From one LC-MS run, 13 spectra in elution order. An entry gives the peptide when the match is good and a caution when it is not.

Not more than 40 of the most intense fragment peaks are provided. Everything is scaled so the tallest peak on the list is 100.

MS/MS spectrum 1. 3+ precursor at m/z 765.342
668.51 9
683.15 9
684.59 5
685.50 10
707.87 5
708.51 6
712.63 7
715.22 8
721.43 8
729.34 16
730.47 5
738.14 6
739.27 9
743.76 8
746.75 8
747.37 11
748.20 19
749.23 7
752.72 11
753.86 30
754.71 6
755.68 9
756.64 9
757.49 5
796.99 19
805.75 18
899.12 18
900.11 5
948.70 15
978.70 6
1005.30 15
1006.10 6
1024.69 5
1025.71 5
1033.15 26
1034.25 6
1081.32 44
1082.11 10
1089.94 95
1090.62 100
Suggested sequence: LNDN(deam)GGLPPVSVDTEESHDSNP
Confidence: 45%
Marked peaks:
ion	m/z
b7	685.50
y13++	708.51
b15++	755.68
y15++	805.75
b20++	1033.15
b21++	1089.94

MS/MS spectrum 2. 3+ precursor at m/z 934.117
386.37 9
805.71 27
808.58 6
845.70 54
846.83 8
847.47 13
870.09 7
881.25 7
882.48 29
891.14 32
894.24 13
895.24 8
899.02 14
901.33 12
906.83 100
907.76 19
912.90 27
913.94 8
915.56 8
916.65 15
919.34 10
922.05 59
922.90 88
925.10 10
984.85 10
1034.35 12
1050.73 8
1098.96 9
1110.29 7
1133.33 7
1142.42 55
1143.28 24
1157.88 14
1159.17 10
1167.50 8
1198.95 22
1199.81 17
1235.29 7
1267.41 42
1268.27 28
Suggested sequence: EHHLSEVQN(deam)MASEEKLEQVLSSM(ox)K
Confidence: 40%
Alternatives: EHHLSEVQNMASEEKLEQVLSSM(ox)K selected as M+1 (prob. 30%); EHHLSEVQ(deam)NMASEEKLEQVLSSM(ox)K (prob. 10%)
The 1 Da shift has two readings: isotope or deamidation.
Species: Mus musculus
Marked peaks (best match):
ion	m/z
y7	808.58
y22+++	845.70
y23+++	891.14
y8-H2O	919.34
y17++	984.85
y18++	1034.35
y9	1050.73
y19++	1098.96
y20++	1142.42
b20++	1167.50
y21++	1198.95
y22++	1267.41

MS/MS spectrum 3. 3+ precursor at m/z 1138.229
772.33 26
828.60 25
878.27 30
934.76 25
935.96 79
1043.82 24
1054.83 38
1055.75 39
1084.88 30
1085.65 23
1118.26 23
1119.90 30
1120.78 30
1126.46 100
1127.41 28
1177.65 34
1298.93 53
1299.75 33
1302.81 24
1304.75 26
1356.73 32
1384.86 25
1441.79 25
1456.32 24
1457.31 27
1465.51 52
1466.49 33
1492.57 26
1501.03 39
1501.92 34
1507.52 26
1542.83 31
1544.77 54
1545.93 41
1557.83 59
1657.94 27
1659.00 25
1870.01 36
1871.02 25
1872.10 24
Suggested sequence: KAVLASMDNEN(deam)MHTPDIGGQGTTSQAIQDIIR
Confidence: 60%
Alternatives: KAVLASMDNENMHTPDIGGQ(deam)GTTSQAIQDIIR (prob. 15%); KAVLASMDN(deam)ENMHTPDIGGQGTTSQAIQDIIR (prob. 10%); KAVLASMDNENMHTPDIGGQGTTSQAIQDIIR selected as M+1 (prob. 5%)
Species: Mus musculus
Marked peaks (best match):
ion	m/z
b14++	772.33
y7	828.60
b16++	878.27
y18++	935.96
y9	1043.82
y20++	1054.83
b20++	1055.75
b21++	1084.88
y21++	1119.90
y22++	1177.65
y24++	1298.93
y12	1302.81
y25++	1356.73
y27++	1465.51
y28++	1501.03
y15	1544.77
y15 isotope	1545.93
y29++	1557.83
y16	1657.94
y16 isotope	1659.00
y18	1870.01
y18 isotope	1871.02

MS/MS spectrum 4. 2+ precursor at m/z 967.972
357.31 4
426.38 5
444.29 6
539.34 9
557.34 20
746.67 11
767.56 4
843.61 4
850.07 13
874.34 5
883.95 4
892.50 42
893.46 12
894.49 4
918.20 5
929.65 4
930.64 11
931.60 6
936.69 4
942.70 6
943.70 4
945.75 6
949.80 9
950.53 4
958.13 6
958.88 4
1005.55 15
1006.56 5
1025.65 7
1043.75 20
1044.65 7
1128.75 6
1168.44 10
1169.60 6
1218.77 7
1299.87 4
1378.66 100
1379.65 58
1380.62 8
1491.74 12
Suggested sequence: AGDTVIPLYIPQC(pam)GEC(cam)K
Confidence: 35%
Marked peaks:
ion	m/z
b5-H2O	426.38
b5	444.29
b6-H2O	539.34
b6	557.34
y12++	746.67
b8	767.56
y7-H2O	874.34
y7	892.50
y7 isotope	893.46
b9	930.64
b9 isotope	931.60
y8	1005.55
y8 isotope	1006.56
b10-H2O	1025.65
b10	1043.75
b10 isotope	1044.65
y9	1168.44
y9 isotope	1169.60
y11	1378.66
y11 isotope	1379.65
y12	1491.74

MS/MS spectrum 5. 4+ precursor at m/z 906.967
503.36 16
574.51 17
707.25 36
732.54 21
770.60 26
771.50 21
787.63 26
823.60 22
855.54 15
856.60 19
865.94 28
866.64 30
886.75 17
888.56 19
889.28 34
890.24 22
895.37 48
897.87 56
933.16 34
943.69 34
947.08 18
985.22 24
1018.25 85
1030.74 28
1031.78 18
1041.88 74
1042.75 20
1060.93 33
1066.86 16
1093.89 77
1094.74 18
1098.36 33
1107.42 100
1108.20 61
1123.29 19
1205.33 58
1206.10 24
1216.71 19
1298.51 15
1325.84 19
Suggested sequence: LGVHALSC(cam)HGWVLGEHGD(me)SSVPVWSGVNVAGVSLK
Confidence: 20%
Alternatives: LGVHALSC(cam)HGWVLGE(me)HGDSSVPVWSGVNVAGVSLK (prob. 15%)
Same sequence; the site is what is uncertain.
Marked peaks (best match):
ion	m/z
y5	503.36
y6	574.51
y14++	707.25
y22+++ or b21-H2O+++	732.54
y8	787.63
y9	886.75
y10	943.69
b27+++	947.08
b28+++	985.22
b29+++	1018.25
y11	1030.74
y11 isotope	1031.78
b30+++	1041.88
b31+++ or y21-H2O++	1060.93
b32+++	1093.89
y22++	1098.36
b21++	1107.42
b23++	1205.33
y12	1216.71
b24++	1298.51
y26++	1325.84

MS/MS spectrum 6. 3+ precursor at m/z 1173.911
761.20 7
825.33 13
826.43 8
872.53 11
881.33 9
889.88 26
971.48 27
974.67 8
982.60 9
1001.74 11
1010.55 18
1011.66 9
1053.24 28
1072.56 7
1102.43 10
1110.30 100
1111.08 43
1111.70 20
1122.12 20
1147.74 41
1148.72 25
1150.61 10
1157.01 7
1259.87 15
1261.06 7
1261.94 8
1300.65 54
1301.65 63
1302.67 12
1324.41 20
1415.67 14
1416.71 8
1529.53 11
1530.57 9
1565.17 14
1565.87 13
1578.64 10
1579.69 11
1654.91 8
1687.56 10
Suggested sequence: RIEVEQALAHPYLEQ(deam)YYDPSDEPIAEAPFK
Confidence: 65%
Alternatives: RIEVEQALAHPYLEQYYDPSDEPIAEAPFK selected as M+1 (prob. 20%)
The 1 Da shift has two readings: isotope or deamidation.
Species: Mus musculus
Marked peaks (best match):
ion	m/z
b13++	761.20
y8	872.53
b15++	889.88
b16++	971.48
a9	982.60
b9	1010.55
b9 isotope	1011.66
b17++	1053.24
b18++	1110.30
y29+++	1122.12
b10	1147.74
b10 isotope	1148.72
y12	1300.65
y13	1415.67
y13 isotope	1416.71
b26++	1529.53
b27++	1565.17
y14	1578.64
y14 isotope	1579.69
b29++	1687.56

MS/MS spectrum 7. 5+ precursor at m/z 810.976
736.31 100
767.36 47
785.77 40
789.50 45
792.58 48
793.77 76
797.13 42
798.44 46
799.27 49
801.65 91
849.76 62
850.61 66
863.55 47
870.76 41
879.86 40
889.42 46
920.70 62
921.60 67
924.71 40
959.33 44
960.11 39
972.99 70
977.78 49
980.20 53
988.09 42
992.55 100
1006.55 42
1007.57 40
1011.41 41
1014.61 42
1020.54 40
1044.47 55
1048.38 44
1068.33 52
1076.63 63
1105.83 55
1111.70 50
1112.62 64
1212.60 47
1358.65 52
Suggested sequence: GILGYTEDQVVSC(cam)DFNSNSHSSTFDAGAGIALNDNFVK selected as M+1
Confidence: 60%
Alternatives: GILGYTEDQVVSC(cam)DFN(deam)SNSHSSTFDAGAGIALNDNFVK (prob. 5%)
The 1 Da shift has two readings: isotope or deamidation.
Marked peaks (best match):
ion	m/z
y7	849.76
y8	920.70
b9	977.78
b10	1076.63
b20++	1112.62

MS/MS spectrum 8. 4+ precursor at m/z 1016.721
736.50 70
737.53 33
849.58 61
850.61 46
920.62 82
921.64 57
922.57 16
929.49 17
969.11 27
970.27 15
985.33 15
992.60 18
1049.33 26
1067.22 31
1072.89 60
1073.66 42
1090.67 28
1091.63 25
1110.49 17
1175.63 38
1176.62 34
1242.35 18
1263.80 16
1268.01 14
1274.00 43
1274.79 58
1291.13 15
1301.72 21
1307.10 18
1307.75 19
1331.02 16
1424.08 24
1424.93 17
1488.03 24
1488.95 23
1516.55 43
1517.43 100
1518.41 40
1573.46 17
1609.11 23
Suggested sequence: none found

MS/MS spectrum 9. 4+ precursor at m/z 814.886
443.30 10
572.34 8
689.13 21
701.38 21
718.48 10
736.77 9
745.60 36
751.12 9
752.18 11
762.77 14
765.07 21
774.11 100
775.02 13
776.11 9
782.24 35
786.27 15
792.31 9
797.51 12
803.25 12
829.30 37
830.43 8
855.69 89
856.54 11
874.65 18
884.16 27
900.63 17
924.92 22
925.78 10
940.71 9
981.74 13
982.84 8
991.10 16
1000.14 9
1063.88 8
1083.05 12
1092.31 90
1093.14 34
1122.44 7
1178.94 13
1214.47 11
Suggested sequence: DSLGDFIEHYAQLGPSSPEQLAAGAEEGGGPR selected as M+1
Confidence: 75%
Alternatives: DSLGDFIEHYAQLGPSSPEQ(deam)LAAGAEEGGGPR (prob. 5%); DSLGDFIEHYAQ(deam)LGPSSPEQLAAGAEEGGGPR (prob. 5%)
Species: Mus musculus
Marked peaks (best match):
ion	m/z
y5	443.30
y6	572.34
b12++	689.13
y7	701.38
b13++	745.60
b14++	774.11
y9	829.30
y9 isotope	830.43
y18++	855.69
y26+++	874.65
y19++	884.16
y10 or b17-H2O++	900.63
y20++	940.71
b22++	1178.94
b23++	1214.47

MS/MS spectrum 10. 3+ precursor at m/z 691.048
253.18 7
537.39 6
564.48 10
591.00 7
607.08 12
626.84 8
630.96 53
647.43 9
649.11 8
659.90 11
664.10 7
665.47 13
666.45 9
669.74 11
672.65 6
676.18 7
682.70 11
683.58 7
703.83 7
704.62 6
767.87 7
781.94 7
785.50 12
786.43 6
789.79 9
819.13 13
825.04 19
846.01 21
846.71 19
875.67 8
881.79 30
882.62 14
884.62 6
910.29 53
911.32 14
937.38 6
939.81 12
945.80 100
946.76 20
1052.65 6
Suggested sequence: LLKPPGSDVLC(cam)ILGAGVQAY
Confidence: 90%
Modifications: carbamidomethylation on C11 | Backbone bonds with an ion: 7 of 19 | Species: Mus musculus
Marked peaks:
ion	m/z
y2	253.18
y5	537.39
b11++	591.00
b12++	647.43
y7	665.47
b13++	703.83
b15++	767.87
b17++	846.01
b18++	910.29
b19++	945.80

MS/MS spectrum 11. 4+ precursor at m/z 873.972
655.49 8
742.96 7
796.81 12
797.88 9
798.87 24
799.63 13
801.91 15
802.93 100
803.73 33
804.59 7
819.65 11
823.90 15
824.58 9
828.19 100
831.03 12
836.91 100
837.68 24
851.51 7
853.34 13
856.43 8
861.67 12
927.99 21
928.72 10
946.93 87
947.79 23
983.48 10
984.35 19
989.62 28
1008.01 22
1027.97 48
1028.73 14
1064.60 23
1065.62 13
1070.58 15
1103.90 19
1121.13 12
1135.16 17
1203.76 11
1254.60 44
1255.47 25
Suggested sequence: AIVQDQGC(cam)LPGLILFMDHPN(deam)PPVVHSALLALR
Confidence: 65%
Marked peaks:
ion	m/z
b6	655.49
y14++	742.96
y23+++	836.91
y26+++ or b26+++	946.93
y18++ or b28+++	1008.01
y28+++	1027.97
y19++ or b10-H2O	1064.60
y30+++	1103.90
y20++	1121.13
y23++	1254.60

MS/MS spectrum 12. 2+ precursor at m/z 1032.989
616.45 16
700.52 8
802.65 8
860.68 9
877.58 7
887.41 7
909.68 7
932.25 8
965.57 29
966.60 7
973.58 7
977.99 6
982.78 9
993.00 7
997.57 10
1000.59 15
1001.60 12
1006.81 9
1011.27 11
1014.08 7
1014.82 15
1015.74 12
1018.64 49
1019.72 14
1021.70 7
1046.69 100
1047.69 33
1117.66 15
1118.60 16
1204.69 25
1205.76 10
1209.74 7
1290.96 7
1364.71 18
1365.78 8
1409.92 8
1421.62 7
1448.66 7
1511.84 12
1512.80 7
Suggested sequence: YFIEFC(cam)SAPFWGVVADR selected as M+1
Confidence: 99%
Modifications: carbamidomethylation on C6 | Backbone bonds with an ion: 8 of 16 | Species: Mus musculus
Marked peaks:
ion	m/z
y6	616.45
b5	700.52
y7	802.65
b6	860.68
y15++	877.58
b8-H2O	1000.59
b8-H2O isotope	1001.60
b8	1018.64
b8 isotope	1019.72
y9	1046.69
y9 isotope	1047.69
y10	1117.66
y11	1204.69
y11 isotope	1205.76
y12	1364.71
y12 isotope	1365.78
b11	1448.66
y13	1511.84
y13 isotope	1512.80

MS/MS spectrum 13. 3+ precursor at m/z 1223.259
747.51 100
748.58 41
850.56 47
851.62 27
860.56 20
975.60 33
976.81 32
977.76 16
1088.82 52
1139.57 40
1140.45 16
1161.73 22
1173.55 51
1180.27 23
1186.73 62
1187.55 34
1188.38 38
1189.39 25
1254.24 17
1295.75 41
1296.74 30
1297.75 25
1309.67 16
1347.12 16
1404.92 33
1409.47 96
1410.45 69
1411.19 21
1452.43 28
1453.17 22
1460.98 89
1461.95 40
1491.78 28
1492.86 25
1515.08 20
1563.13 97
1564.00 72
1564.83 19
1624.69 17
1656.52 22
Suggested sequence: KNNWPPLPSNFPVGPC(cam)FYQ(deam)DFSVDIPVEFQK
Confidence: 30%
Alternatives: KNNWPPLPSN(deam)FPVGPC(cam)FYQDFSVDIPVEFQK (prob. 25%); KN(deam)NWPPLPSNFPVGPC(cam)FYQDFSVDIPVEFQK (prob. 10%); KNN(deam)WPPLPSNFPVGPC(cam)FYQDFSVDIPVEFQK (prob. 10%)
Same sequence; the site is what is uncertain.
Marked peaks (best match):
ion	m/z
y6	747.51
y6 isotope	748.58
b7	850.56
b7 isotope	851.62
y7	860.56
y8	975.60
y10	1161.73
b21++	1254.24
b11	1295.75
b11 isotope	1296.74
b23++	1347.12
b24++	1404.92
b25-H2O++	1452.43
b13	1491.78
b13 isotope	1492.86
y26++	1515.08
y27++	1563.13
y28++	1656.52

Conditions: Taxonomy: Mus musculus. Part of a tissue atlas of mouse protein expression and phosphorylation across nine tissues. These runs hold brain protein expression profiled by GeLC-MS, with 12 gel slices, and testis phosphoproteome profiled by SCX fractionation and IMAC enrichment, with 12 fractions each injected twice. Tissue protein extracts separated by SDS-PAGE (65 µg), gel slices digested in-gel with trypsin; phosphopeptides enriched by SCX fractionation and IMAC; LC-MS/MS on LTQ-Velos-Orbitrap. Recorded for this sample: run type: fraction series; material: brain; extract: whole proteome, in-gel tryptic digest; fraction: 9. Protease: trypsin. Ions fragmented via CID. Fragments were measured at unit resolution, so match them within 0.5 m/z.